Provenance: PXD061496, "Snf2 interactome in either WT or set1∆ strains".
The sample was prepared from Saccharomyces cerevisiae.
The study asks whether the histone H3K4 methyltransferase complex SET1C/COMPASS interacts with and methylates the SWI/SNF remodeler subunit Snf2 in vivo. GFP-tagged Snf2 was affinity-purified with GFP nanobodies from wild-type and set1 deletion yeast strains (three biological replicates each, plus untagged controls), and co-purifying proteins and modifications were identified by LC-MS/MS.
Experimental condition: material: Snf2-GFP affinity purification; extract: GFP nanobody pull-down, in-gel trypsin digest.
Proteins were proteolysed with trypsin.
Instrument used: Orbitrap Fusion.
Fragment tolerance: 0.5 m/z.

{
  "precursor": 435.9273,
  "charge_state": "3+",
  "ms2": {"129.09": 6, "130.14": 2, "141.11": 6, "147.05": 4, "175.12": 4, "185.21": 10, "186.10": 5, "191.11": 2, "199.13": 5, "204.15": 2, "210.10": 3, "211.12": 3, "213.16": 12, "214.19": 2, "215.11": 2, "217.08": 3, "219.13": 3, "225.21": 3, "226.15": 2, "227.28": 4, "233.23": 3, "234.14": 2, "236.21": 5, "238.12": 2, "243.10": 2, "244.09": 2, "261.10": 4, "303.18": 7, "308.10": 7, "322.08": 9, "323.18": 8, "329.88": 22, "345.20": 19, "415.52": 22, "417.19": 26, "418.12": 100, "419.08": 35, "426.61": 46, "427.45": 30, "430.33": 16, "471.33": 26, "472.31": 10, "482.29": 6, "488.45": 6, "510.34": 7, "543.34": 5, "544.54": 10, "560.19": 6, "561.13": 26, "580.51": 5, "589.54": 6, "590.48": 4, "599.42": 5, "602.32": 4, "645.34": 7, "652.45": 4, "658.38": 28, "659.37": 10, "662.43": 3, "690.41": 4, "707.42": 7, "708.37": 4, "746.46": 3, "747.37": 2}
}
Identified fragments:
147.05 → y1+ +K
261.10 → y2+ +N
471.33 → y4+ +PL
599.42 → y5+ +K
746.46 → y6+ +F
561.13 → y9++ +NFL
560.19 → b4+
707.42 → b5+ +F
418.12 → b6++ +K
345.20 → b5-H2O++
472.31 → y4+ M+1
708.37 → b5+ M+1
Shortlist:
- [+57.0215]-KNFLFKPLNK (0.25)
- K[+57.0215]NFLFKPLNK (0.10)
Too few site-determining ions to place the modification firmly.
Neutral mass: 1304.760 Da